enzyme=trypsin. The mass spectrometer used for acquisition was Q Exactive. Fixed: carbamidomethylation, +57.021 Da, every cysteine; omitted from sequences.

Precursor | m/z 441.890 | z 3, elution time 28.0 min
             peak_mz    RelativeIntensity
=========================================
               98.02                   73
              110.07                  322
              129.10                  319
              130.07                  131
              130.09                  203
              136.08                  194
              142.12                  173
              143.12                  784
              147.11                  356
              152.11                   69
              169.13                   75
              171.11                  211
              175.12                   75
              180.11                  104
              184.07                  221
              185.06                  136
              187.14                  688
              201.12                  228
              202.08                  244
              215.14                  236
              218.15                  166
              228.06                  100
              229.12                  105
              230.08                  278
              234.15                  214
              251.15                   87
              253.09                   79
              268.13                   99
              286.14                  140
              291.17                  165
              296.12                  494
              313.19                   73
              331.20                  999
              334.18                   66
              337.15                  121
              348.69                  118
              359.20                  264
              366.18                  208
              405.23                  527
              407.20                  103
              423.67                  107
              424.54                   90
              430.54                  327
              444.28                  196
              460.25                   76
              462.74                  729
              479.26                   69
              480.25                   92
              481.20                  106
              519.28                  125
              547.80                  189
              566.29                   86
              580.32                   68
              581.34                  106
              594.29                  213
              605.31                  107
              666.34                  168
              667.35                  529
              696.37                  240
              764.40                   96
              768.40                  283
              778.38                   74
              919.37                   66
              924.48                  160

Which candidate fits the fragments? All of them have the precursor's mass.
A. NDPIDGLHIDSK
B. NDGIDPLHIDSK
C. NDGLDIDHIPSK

Chosen: C (NDGLDIDHIPSK).

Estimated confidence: confident, 99%
Peak labels: 331.20: y3; 462.74: y8++; 405.23: y7++; 147.11: y1; 110.07: imm. H; 129.10: y1-H2O; 230.08: b2; 202.08: a2; 696.37: y6; 234.15: y2; 366.18: int IDH; 130.09: y1-NH3; 444.28: y4; 547.80: y10++; 291.17: y5++; 924.48: y8; 286.14: int DGL; 519.28: y9++; 348.69: y6++; 605.31: y11++; 581.34: y5; 481.20: int DIDH; 313.19: y3-H2O; 479.26: int IDHI